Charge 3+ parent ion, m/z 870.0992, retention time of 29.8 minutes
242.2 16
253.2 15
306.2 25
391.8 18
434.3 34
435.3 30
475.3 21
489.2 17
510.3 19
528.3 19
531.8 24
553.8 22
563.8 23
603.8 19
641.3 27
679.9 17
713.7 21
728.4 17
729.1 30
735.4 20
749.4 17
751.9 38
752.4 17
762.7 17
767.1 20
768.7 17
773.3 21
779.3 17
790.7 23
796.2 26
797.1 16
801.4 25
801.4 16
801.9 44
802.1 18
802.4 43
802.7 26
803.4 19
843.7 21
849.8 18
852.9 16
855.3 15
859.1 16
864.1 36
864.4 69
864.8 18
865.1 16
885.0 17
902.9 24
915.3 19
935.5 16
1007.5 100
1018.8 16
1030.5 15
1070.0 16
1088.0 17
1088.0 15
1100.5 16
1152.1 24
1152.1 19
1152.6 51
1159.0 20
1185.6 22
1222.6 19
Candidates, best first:
- GKIVDRIDNDGDGFVTTEELKTW (prob. 90%)
Modifications: none; Formula: C114H178N30O40; Precursor error: -2.3 ppm; Bond coverage: 9 of 22; Source protein: Reticulocalbin-1 (RCN1, Q15293); Position in protein: 85-107; Organism: Homo sapiens
Ions assigned: y2 at 306.2; y3 at 434.3; y8 at 1007.5; y9^2 at 553.8; y12^2 at 713.7; b7^2 at 391.8; b10^2 at 563.8; b14^2 at 751.9; b15^2 at 801.4; b17^2 at 902.9; b20^2 at 1088.0; b21^2 at 1152.6; b22^3 at 802.4; p-H2O^3 at 864.4

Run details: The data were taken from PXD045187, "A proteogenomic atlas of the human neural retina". Organism: Homo sapiens. Sample conditions: material: neural retina; clinical group: healthy (no visual impairment). The enzyme used for digestion was chymotrypsin. Acquisition instrument: timsTOF Pro 2. Low-resolution MS/MS; allow 0.5 m/z on fragment masses.